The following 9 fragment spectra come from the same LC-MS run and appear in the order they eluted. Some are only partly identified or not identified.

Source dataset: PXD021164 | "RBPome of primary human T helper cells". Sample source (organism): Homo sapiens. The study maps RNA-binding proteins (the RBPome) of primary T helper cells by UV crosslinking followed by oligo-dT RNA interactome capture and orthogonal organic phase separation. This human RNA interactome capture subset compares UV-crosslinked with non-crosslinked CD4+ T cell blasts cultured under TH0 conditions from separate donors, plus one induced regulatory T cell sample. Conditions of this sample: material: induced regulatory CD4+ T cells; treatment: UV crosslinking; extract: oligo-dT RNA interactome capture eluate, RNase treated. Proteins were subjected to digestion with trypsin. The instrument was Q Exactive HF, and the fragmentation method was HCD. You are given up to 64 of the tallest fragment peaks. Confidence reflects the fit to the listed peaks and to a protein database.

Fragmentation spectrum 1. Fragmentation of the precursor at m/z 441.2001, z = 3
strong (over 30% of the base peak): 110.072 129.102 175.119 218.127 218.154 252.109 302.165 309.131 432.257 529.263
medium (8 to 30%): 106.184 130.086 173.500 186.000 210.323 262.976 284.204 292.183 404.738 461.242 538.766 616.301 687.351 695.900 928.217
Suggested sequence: HNGPNDASD(-18.01)GTVR
ID confidence: 85%
Other contenders: none close
Ion assignments: imm(H) at 110.072; y(1) at 175.119; b(2) at 252.109; b(3) at 309.131; y(4) at 432.257; y(6) at 616.301; y(7) at 687.351

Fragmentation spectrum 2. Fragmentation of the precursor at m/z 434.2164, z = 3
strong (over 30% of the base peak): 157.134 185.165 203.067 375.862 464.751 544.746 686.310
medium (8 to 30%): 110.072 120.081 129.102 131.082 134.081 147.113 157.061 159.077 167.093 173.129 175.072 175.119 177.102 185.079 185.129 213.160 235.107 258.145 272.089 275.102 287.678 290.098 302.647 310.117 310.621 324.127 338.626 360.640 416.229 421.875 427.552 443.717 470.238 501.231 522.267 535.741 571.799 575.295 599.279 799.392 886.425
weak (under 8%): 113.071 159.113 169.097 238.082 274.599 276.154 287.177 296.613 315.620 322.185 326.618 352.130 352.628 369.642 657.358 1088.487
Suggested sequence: LVSDSLSEH(+57.02)EK
ID confidence: 75%
Other contenders: none close
Ion assignments: imm(H) at 110.072; y(1)-H2O at 129.102; y(1) at 147.113; a(2) at 185.165; b(2) at 213.160; y(2)-H2O at 258.145; int(SDS-H2O) at 272.089; y(2) at 276.154; int(SDS) at 290.098; y(7)^2 at 443.717; y(3) at 470.238; y(8)^2 at 501.231; y(9)-H2O^2 at 535.741; y(9)^2 at 544.746; y(4) at 599.279; y(5) at 686.310; y(6) at 799.392; y(7) at 886.425; y(9) at 1088.487

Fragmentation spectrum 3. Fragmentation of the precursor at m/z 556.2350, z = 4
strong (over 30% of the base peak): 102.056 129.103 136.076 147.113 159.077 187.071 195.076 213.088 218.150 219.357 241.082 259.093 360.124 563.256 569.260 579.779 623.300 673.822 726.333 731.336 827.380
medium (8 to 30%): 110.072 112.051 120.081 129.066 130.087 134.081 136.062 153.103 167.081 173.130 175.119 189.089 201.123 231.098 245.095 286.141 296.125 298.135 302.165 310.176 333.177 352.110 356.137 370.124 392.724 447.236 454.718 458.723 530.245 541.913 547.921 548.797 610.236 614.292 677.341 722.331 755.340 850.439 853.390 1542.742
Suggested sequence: EEEEPM(+15.99)DTSSVTH(+57.02)TEHYK
ID confidence: 55%
Other contenders: EEEEPM(+15.99)DTSSVTHTE(+57.02)HYK (10%)
Ion assignments, assuming the first: a(1) at 102.056; imm(H) at 110.072; y(1)-H2O at 129.103; y(1)-NH3 at 130.087; imm(Y) at 136.076; y(1) at 147.113; a(2) at 231.098; b(2)-H2O at 241.082; b(2) at 259.093; y(2) at 310.176; int(PM(+15.99)D) at 360.124; b(3)-H2O at 370.124; y(3) at 447.236; y(14)^3 at 569.260; y(9)^2 at 579.779; y(10)-H2O^2 at 614.292; y(10)^2 at 623.300; y(11)^2 at 673.822; y(12)-H2O^2 at 722.331; y(12)^2 at 731.336; y(14)^2 at 853.390

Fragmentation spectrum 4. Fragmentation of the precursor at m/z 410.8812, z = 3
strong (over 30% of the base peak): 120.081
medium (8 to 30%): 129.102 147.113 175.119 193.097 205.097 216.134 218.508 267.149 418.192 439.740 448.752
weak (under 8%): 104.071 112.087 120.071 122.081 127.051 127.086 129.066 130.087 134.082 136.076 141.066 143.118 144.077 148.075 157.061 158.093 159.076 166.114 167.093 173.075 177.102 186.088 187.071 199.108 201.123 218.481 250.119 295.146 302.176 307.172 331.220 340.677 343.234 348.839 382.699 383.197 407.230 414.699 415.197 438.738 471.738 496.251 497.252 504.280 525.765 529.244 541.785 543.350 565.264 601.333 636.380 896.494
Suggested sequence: FGEPDRVGPQK with an M+1 precursor
ID confidence: 60%
Other contenders: none close
Ion assignments: imm(R-NH3) at 112.087; imm(F) at 120.081; y(1)-H2O at 129.102; y(1)-NH3 at 130.087; y(1) at 147.113; a(2) at 177.102; b(2) at 205.097; y(8)^2 at 448.752; y(10)^2 at 541.785; y(8) at 896.494

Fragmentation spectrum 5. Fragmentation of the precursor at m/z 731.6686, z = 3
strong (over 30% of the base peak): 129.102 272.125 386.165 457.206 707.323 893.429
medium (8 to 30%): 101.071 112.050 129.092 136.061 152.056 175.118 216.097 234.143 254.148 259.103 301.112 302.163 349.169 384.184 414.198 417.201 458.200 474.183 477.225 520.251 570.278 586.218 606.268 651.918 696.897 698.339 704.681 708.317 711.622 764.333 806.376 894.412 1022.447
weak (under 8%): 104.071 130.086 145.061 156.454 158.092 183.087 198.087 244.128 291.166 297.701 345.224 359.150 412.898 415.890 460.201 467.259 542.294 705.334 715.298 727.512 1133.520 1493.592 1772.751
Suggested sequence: (+57.02)-VDNALQSGNSQESVTEQDSK
ID confidence: 70%
Other contenders: none close
Ion assignments: imm(Q) at 101.071; a(1) at 129.102; y(1)-NH3 at 130.086; int(SG) at 145.061; int(QS-H2O) at 198.087; int(QS) at 216.097; y(2) at 234.143; a(2) at 244.128; int(SGN) at 259.103; b(2) at 272.125; int(DNA) at 301.112; y(3) at 349.169; b(3) at 386.165; int(DNAL) at 414.198; b(4) at 457.206; y(4)-NH3 at 460.201; int(TEQD) at 474.183; y(4) at 477.225; b(5) at 570.278; y(5) at 606.268; b(6) at 698.339; y(6) at 707.323; y(7) at 806.376; y(8) at 893.429; y(9) at 1022.447

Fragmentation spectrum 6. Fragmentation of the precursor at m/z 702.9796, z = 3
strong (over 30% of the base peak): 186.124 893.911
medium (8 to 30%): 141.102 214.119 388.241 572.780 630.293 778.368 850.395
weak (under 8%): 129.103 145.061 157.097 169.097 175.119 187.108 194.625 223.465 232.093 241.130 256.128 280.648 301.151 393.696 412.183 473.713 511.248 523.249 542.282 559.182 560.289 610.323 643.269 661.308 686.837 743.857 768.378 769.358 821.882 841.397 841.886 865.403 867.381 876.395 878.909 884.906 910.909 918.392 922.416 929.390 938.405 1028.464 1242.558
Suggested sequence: no confident match

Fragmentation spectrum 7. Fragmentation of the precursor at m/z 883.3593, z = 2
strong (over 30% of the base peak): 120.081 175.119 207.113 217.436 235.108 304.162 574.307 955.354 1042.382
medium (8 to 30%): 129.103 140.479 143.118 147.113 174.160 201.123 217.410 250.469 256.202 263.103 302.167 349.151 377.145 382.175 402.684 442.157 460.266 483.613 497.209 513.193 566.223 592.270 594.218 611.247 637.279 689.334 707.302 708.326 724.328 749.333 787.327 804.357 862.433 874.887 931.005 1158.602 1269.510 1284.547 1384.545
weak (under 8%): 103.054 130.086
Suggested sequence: SFFDNISC(+47.98)DDNRER
ID confidence: 90%
Other contenders: none close
Ion assignments: imm(F) at 120.081; y(1) at 175.119; int(IS) at 201.123; a(2) at 207.113; b(2) at 235.108; int(FD) at 263.103; y(2) at 304.162; int(FDN) at 377.145; b(3) at 382.175; y(3) at 460.266; b(4) at 497.209; y(4) at 574.307; b(5)-NH3 at 594.218; b(5) at 611.247; y(5) at 689.334; b(6)-NH3 at 707.302; b(6) at 724.328; y(6)-NH3 at 787.327; y(6) at 804.357; y(7) at 955.354; y(8) at 1042.382; y(10) at 1269.510; y(11) at 1384.545

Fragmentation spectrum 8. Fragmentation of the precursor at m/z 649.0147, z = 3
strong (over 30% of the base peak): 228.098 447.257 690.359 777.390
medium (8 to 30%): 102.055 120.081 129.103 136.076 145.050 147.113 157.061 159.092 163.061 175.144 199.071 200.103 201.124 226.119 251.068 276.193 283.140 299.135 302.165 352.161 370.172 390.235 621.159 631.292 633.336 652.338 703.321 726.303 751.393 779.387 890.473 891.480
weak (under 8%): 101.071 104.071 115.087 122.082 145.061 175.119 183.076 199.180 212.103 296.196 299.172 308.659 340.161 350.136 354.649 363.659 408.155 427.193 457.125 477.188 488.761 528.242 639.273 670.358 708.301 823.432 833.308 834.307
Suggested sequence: AQVPPQFISPQVSASM(+15.99)LK with an M+1 precursor
ID confidence: 75%
Other contenders: none close
Ion assignments: imm(Q) at 101.071; imm(F) at 120.081; y(1)-H2O at 129.103; y(1) at 147.113; b(2)-NH3 at 183.076; b(2) at 200.103; b(3) at 299.172; y(9)^2 at 488.761; y(6) at 652.338; y(15)^2 at 823.432

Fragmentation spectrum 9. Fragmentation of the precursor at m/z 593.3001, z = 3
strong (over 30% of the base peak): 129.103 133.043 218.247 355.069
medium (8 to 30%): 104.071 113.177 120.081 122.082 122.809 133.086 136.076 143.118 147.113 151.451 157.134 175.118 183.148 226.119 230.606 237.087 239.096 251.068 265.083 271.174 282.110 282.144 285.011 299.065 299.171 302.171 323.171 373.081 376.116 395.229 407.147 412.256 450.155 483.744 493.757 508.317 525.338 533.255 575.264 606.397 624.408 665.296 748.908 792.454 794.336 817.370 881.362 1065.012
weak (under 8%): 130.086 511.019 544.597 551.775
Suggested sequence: (+57.02)-QLILVLC(+57.02)SEENM(+15.99)QK
ID confidence: 65%
Other contenders: none close
Ion assignments: y(1)-H2O at 129.103; y(1)-NH3 at 130.086; imm(C(cam)) at 133.043; y(1) at 147.113; a(2) at 271.174; b(2)-NH3 at 282.144; b(2) at 299.171; b(3)-NH3 at 395.229; b(3) at 412.256; b(4)-NH3 at 508.317; b(4) at 525.338; b(5)-H2O at 606.397; b(5) at 624.408; y(5) at 665.296; y(6) at 794.336; y(7)-CH4SO at 817.370; y(7) at 881.362